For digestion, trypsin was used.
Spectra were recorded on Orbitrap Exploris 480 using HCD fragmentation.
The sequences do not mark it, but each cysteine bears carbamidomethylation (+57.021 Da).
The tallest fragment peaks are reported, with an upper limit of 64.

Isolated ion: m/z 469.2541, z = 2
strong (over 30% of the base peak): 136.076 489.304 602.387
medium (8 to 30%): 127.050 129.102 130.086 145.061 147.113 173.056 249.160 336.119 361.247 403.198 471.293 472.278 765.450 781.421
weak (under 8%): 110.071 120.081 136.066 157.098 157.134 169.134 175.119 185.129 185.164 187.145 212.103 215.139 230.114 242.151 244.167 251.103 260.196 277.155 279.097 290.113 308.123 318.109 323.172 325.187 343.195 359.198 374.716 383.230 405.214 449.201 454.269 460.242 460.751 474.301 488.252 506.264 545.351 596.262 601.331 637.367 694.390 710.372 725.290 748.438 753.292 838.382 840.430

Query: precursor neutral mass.
936.494 Da, from (m/z − 1.00728) × 2.

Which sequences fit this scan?
GDYIQTLK
Probability: 0.99

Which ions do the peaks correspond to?
y1-18 129.102 | y1-17 130.086 | imm. Y 136.076 | a2 145.061 | y1 147.113 | b2 173.056 | TL-28 internal 187.145 | QT-18 internal 212.103 | TL internal 215.139 | QT internal 230.114 | IQ internal 242.151 | YI-28 internal 249.160 | DY-28 internal 251.103 | y2 260.196 | YI internal 277.155 | DY internal 279.097 | a3 308.123 | b3-18 318.109 | IQT-18 internal 325.187 | b3 336.119 | IQT internal 343.195 | y3 361.247 | y6-17(2+) 374.716 | y6(2+) 383.230 | YIQ internal 405.214 | b4 449.201 | y4-18 471.293 | y4-17 472.278 | y4 489.304 | YIQT internal 506.264 | y5 602.387 | y6 765.450

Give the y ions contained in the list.
y1, y2, y3, y4, y5 and y6.

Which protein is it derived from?
Protein tweety homolog 2 (Ttyh2, Q3TH73), residues 165 to 172.